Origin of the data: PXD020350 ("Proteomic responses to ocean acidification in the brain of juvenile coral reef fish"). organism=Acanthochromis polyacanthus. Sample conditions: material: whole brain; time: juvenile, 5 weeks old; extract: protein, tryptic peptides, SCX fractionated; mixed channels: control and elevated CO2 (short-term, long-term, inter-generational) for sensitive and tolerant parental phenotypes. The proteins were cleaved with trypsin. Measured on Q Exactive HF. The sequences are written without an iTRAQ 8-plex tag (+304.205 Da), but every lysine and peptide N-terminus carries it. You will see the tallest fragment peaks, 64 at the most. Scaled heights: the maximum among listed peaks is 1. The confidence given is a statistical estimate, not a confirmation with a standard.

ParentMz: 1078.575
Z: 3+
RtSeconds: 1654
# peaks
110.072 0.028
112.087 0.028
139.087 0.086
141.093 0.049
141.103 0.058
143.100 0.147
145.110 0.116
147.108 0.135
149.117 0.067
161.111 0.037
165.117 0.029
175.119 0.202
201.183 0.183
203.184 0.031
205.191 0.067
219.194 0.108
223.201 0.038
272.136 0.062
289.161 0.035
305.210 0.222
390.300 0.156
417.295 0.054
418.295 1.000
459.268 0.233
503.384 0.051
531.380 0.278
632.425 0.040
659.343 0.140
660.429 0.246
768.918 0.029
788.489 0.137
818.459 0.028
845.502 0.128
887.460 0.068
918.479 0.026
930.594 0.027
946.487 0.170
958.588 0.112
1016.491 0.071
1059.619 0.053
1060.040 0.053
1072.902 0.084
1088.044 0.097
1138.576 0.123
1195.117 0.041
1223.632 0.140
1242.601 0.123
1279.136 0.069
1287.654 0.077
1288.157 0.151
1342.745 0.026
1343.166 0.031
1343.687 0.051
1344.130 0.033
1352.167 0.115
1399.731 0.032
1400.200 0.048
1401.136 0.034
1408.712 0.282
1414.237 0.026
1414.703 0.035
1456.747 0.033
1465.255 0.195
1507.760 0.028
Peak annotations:
ion	m/z
y1	175.119
y2	289.161
y4	459.268
y6	659.343
y8	887.460
y9	1016.491
y11	1242.601
y17^2	946.487
y20^2	1088.044
y21^2	1138.576
y22^2	1195.117
y23^2	1223.632
y24^2	1287.654
y25^2	1352.167
y26^2	1408.712
b1	418.295
b2	531.380
b3	660.429
b4	788.489
b5	845.502
b6	958.588
b7	1059.619
b10	1342.745
b12^2	768.918
b13^2	818.459
y2-17	272.136
y24-17^2	1279.136
y25-18^2	1343.166
y26-18^2	1399.731
y26-17^2	1400.200
a1	390.300
a2	503.384
a3	632.425
a6	930.594
precursor-17^3	1072.902
imm(H)	110.072
imm(R-17)	112.087
whole tag	305.210
y24^2 iso1	1288.157
Sequences that fit:
1) ILEQGITGPEGHVLSRPEEVEAEAVNR [99%]
Chemical formula: C132[13C]7H229N40[15N]O47; Theoretical neutral mass: 3232.6995 Da; Explained intensity: 74%; Observed mass: 3232.703 Da; Residues whose order the peaks leave open: G8-E10, G11-H12, L14-R16, P17-E18, V20-E21, A22-E23, A24-V25